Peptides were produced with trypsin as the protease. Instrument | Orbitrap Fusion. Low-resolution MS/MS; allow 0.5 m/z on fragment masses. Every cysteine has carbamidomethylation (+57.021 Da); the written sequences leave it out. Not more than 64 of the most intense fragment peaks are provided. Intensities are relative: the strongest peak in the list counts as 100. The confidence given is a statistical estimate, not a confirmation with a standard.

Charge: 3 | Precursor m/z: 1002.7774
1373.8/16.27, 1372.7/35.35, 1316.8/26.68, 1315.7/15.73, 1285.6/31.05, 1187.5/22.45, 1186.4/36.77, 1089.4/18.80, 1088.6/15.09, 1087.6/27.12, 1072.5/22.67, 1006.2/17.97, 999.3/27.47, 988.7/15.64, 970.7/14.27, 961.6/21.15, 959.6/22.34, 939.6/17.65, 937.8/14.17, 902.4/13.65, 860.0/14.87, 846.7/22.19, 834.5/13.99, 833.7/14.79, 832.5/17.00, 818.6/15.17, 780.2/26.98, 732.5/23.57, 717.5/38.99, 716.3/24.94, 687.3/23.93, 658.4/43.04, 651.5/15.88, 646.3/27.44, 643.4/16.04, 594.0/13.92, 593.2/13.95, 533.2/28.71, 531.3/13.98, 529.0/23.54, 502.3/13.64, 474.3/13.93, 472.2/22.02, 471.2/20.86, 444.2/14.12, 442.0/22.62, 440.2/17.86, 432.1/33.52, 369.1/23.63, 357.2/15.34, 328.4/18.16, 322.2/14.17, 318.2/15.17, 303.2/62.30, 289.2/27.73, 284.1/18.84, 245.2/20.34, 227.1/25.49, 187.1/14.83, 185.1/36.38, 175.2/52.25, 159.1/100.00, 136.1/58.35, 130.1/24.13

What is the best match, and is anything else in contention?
{"EDRWEPEEDVYWGPEQEWLDDKR": "confident, 99%"}

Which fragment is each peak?
136.1: Y immonium; 159.1: W immonium; 175.2: y1; 227.1: b2-H2O; 245.2: b2; 303.2: y2; 533.2: y4; 643.4: b10++; 646.3: y5; 658.4: y10++; 687.3: y11++; 716.3: b5; 780.2: y12++; 832.5: y6; 959.6: b15++ or y15-H2O++; 961.6: y7; 1072.5: y8-NH3; 1186.4: b9; 1187.5: b9 isotope; 1285.6: b10; 1315.7: y10; 1372.7: y11; 1373.8: y11 isotope

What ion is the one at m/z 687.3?
m/z 687.3 is y11++: the last 11 residues (GPEQEWLDDKR), charge 2+.

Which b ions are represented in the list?
b2, b5, b9 and b10.

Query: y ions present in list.
y1, y2, y4, y5, y6, y7, y10, y11 and y12.

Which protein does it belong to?
Catalase-peroxidase 1 (katG1, A0R609), residues 194 to 216.